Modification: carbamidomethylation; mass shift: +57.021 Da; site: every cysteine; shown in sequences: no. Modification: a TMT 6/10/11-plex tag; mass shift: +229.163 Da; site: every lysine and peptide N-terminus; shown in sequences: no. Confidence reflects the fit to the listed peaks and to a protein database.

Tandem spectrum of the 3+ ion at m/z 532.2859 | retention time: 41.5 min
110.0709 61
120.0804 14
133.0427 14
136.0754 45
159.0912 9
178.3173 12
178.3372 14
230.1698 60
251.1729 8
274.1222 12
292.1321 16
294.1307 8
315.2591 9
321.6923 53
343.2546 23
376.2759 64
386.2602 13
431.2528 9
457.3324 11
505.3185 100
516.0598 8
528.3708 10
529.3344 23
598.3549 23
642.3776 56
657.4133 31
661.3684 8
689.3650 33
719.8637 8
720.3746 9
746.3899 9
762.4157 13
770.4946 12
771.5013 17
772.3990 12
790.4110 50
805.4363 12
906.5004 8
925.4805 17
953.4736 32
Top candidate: LWCTYHEK - very strong, 99%
Chemical formula: C68[13C]8H113N15[15N]2O18S
Mass error: -1.3 ppm
Cleavages seen: 7 of 7
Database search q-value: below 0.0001
Protein match: Aldo-keto reductase family 1 member B1 (AKR1B1, P15121)
Position in protein: 79-86
Peak labels:
376.2759: y1
505.3185: y2
642.3776: y3
321.6923: y3^2
805.4363: y4
343.2546: b1
529.3344: b2
689.3650: b3
790.4110: b4
953.4736: b5
772.3990: b4-18
315.2591: a1
661.3684: a3
762.4157: a4
925.4805: a5
110.0709: immonium H
133.0427: immonium C(cam)
136.0754: immonium Y
159.0912: immonium W
230.1698: intact tag

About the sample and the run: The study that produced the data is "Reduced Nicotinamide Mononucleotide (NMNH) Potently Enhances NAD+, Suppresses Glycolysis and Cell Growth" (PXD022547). Organism(s): Homo sapiens. Experimental condition: material: cultured cells. Digestion: trypsin. The spectra come from Orbitrap Fusion Lumos, and fragmentation was by HCD.